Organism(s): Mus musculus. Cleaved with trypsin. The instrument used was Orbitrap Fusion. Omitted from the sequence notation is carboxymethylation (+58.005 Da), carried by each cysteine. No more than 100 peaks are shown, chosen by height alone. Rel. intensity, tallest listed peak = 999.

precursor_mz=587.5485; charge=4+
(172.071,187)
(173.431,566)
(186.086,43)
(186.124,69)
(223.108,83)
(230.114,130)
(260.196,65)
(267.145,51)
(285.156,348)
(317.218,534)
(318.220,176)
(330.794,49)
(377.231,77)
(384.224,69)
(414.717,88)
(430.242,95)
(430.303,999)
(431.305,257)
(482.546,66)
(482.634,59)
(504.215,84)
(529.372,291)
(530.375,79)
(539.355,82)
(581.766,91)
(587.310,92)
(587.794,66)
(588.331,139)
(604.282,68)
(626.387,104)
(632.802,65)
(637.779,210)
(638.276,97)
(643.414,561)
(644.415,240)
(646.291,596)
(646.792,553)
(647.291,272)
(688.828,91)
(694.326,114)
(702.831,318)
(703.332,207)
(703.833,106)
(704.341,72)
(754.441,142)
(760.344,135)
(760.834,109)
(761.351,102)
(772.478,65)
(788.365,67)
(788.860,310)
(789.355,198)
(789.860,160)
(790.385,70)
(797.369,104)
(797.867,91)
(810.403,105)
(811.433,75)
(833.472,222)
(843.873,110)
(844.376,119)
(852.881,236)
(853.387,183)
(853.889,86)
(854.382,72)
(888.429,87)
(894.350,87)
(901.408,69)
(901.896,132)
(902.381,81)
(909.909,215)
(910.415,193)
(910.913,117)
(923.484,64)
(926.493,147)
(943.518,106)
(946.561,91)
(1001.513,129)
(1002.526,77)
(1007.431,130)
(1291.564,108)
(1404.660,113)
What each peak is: 172.071 b2, 186.086 int(GQ), 260.196 y2, 267.145 b3-18, 285.156 b3, 317.218 y3, 318.220 y3 13C, 384.224 int(NVIG), 430.303 y4, 431.305 y4 13C, 529.372 y5, 530.375 y5 13C, 581.766 b10^2, 626.387 y6-17, 637.779 b11-17^2, 638.276 b11-17^2 13C, 643.414 y6, 644.415 y6 13C, 646.291 b11^2, 646.792 b11^2 13C, 647.291 b11^2 13C2, 694.326 b12-17^2, 702.831 b12^2, 703.332 b12^2 13C, 703.833 b12^2 13C2, 704.341 b12^2 13C3, 754.441 y7-17, 760.344 b13^2, 788.860 b14^2, 789.355 b14^2 13C, 789.860 b14^2 13C2, 790.385 y14-17^2, 843.873 b15-18^2, 844.376 b15-18^2 13C, 852.881 b15^2, 853.387 b15^2 13C, 853.889 b15^2 13C2, 888.429 b8, 909.909 b16^2, 910.415 b16^2 13C, 910.913 b16^2 13C2, 926.493 y9-17, 943.518 y9, 1001.513 b9, 1291.564 b11, 1404.660 b12
Best hit: NGLLTDHHICEIN[Deamidated]GQNVIGLK
Confidence: 98%
Calculated mass: 2346.1638 Da | Cleavages seen: 14 of 20 | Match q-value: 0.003 | From protein: Syntenin-1 (Sdcbp, O08992) | Position in protein: 231-251 | Protein's organism: Mus musculus